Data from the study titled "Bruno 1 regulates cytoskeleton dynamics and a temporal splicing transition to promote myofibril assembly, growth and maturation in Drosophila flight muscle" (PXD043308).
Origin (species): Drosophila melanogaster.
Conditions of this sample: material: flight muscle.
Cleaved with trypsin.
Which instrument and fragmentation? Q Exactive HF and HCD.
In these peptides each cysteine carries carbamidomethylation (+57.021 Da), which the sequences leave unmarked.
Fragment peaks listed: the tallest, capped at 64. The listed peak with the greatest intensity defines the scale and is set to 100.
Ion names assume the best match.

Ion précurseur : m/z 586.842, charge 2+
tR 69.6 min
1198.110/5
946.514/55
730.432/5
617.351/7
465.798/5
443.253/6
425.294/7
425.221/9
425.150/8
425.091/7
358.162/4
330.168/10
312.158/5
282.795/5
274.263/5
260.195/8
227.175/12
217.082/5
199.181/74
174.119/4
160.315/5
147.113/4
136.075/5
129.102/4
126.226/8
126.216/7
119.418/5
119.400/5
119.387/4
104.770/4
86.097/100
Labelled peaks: {"147.113": "y(1)", "260.195": "y(2)", "617.351": "y(5)", "730.432": "y(6)", "946.514": "y(8)", "227.175": "b(2)", "443.253": "b(4)", "129.102": "y(1)-H2O", "199.181": "a(2)", "217.082": "SE internal", "330.168": "LSE internal", "358.162": "IED internal", "86.097": "imm(L/I)"}
ID: LLSELIEDLK
P(correct): 0.99
Close rivals: -
Mods: none
Formula: C53H93N11O18
Explained intensity: 74%
Cleavages seen: 5 of 9
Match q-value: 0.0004
Protein match: Protein purity of essence (poe, Q9VLT5)
Location: 470-479
Species: Drosophila melanogaster
Observed mass: 1171.669 Da
Order not fixed by the main ion series: S3-E4, I6-D8